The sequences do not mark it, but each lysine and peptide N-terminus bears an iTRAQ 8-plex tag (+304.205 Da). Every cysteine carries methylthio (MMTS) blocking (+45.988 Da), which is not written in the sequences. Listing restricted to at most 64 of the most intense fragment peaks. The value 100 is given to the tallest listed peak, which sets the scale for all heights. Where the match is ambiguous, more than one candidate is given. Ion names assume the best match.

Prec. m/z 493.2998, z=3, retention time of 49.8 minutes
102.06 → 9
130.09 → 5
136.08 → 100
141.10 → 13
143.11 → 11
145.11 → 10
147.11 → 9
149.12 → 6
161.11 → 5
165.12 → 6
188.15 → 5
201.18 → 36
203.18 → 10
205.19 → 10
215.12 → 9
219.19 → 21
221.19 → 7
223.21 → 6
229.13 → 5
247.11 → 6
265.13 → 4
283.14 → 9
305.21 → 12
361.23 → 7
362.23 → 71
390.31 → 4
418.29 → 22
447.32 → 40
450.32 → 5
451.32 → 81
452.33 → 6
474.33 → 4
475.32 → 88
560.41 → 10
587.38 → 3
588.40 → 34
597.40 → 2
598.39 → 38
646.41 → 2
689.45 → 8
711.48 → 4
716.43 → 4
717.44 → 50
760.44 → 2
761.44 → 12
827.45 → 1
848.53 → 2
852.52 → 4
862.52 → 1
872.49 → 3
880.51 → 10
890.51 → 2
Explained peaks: imm Y (136.08), b2+ (475.32), y1+ (451.32), b1+ (362.23), b4+ (717.44), a2+ (447.32), y2+ (598.39), b3+ (588.40), intact tag (305.21), y3+ (761.44), a3+ (560.41), b5+ (880.51), imm E (102.06), a4+ (689.45), y4-H2O+ (872.49)
Candidate peptides:
#1 GLLEYFK, 0.99
Elemental formula: C57[13C]14H112N14[15N]2O17
Precursor mass error: -1.8 ppm
Share of listed intensity explained: 68%
Backbone bonds with an ion: 6 of 6
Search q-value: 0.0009
Species: Homo sapiens
Precursor neutral mass: 1476.878 Da

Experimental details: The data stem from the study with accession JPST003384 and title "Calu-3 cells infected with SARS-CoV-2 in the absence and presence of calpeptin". The sample material stems from Homo sapiens. enzyme=trypsin. The measurements were made on TripleTOF 5600.